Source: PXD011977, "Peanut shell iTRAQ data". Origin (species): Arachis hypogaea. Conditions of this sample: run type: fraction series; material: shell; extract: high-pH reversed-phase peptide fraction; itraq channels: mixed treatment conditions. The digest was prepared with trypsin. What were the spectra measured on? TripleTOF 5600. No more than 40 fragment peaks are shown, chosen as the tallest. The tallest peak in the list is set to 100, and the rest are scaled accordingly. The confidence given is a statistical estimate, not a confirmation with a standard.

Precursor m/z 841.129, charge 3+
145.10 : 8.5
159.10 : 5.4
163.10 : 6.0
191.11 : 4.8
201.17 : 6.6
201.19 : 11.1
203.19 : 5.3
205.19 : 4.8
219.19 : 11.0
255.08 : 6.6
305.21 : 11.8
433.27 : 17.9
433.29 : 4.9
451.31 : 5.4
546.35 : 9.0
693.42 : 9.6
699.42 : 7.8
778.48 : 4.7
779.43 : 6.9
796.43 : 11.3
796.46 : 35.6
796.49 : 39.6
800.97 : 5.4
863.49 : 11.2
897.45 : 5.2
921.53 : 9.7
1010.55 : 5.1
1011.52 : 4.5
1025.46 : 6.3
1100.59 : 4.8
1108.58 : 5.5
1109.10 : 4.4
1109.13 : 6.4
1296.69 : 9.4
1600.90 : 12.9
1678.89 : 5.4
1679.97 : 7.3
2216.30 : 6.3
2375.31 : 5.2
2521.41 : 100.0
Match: [+304.2054]-QLFIDGEWK[+304.2054]PPILSNR
Confidence: fairly high
Calculated mass: 2520.4314 Da
Share of listed intensity explained: 52%
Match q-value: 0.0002
Precursor neutral mass: 2520.365 Da
Residues whose order the peaks leave open: I4-D5, G6-K9, P11-R16
Identified fragments: 2521.41 parent; 796.46 y7; 433.27 b1; 1600.90 y11; 305.21 whole tag; 863.49 b9++; 921.53 b5; 693.42 b3; 546.35 b2; 699.42 y6; 779.43 y7-NH3